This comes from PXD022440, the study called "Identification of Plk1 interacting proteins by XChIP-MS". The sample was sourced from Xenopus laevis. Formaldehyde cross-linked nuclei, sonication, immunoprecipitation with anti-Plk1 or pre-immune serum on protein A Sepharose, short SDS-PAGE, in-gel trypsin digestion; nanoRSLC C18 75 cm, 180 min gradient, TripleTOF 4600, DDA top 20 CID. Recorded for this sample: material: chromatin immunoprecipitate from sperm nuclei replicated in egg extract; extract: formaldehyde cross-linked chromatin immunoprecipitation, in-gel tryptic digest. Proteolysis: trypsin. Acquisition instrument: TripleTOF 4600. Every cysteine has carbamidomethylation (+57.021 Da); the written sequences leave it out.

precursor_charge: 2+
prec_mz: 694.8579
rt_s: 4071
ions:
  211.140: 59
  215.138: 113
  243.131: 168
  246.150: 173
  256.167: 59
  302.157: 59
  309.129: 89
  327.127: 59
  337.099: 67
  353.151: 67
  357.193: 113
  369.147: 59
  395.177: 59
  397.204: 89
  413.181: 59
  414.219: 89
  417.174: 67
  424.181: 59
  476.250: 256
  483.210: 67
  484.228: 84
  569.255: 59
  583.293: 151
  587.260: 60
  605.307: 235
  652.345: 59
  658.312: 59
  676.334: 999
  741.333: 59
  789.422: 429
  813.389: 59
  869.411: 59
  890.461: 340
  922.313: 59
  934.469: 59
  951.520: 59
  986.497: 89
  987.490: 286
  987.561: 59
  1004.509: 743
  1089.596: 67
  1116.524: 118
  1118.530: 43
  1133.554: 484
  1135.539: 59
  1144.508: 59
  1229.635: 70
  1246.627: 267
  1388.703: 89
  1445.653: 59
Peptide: AALENTLAETEAR (99%)
Calculated mass: 1387.6943 Da
Mass error: +5.0 ppm
Intensity explained: 60%
Bond coverage: 7 of 12
Observed mass: 1387.701 Da
Order taken from the database: A8-E9, T10-R13
Peak annotations:
- b3, 256.17
- y3-18, 357.19
- y4, 476.25
- y6-18, 658.31
- y6, 676.33
- y7, 789.42
- y8, 890.46
- y9-18, 986.50
- y9-17, 987.49
- y9, 1004.51
- y10-17, 1116.52
- y10, 1133.55
- y11-17, 1229.64
- y11, 1246.63